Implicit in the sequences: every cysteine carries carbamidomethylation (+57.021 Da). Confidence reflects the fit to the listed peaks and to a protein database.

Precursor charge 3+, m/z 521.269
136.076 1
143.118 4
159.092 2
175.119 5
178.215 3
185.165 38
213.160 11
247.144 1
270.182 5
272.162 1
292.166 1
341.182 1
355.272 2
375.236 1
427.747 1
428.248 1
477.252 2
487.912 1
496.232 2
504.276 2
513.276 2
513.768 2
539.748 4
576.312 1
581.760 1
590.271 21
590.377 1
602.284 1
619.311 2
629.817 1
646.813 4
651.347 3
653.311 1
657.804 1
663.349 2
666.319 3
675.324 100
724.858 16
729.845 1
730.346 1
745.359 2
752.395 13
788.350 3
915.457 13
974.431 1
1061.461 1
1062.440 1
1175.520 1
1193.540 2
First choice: LVGITSWGEGCARR 99%
Modified residues: only the fixed ones
Molecular formula: C66H108N22O20S
Theoretical neutral mass: 1560.7831 Da
Cleavages seen: 8 of 13
Stretches of unproven order: W7-E9, G10-R13
Annotated peaks: 159.092 (Imm-W); 175.119 (y1); 185.165 (a2); 213.160 (b2); 270.182 (b3); 272.162 (int. GIT); 496.232 (y8++); 539.748 (y9++); 581.760 (y10-NH3++); 590.271 (y10++); 602.284 (y5-NH3); 619.311 (y5); 646.813 (y11++); 666.319 (y12-H2O++); 675.324 (y12++); 724.858 (y13++); 730.346 (y6-H2O); 788.350 (y7-NH3); 974.431 (y8-NH3); 1061.461 (y9-NH3)

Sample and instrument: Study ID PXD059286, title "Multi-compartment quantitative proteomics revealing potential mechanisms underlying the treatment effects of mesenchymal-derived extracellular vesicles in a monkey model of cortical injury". The sample is from Macaca mulatta. The sample: material: depleted plasma; health: cortical injury of primary motor cortex; time: 14 days after injury (before second infusion). The digest was prepared with trypsin. The mass spectrometer used was Orbitrap Fusion Lumos, with HCD as the fragmentation method.